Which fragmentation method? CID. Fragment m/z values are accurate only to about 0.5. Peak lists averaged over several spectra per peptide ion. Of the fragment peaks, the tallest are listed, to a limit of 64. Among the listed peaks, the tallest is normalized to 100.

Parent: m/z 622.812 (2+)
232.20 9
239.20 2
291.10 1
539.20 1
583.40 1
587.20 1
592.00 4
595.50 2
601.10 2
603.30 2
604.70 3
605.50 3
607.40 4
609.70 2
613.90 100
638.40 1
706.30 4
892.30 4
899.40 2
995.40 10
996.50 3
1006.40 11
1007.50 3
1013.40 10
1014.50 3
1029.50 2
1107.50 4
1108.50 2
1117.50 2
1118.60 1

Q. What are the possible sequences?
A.
1. HTNWVFLDGR (0.99)

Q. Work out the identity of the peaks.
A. 613.90 prec-H2O++; 1006.40 y8; 1013.40 b8; 995.40 b8-H2O; 232.20 y2; 607.40 y5; 1107.50 y9; 892.30 y7; 706.30 y6; 1007.50 y8 M+1; 1014.50 b8 M+1; 239.20 b2; 1108.50 y9 M+1; 539.20 b4

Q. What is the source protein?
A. C-22 sterol desaturase ERG5 (erg5, O13820), residues 130 to 139.

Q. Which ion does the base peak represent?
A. The m/z 613.90 peak is prec-H2O++, meaning the whole peptide after loss of water.

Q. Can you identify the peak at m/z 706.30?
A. The m/z 706.30 peak is y6, meaning the last 6 residues (VFLDGR), charge 1+.

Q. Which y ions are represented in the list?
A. y2, y5, y6, y7, y8 and y9.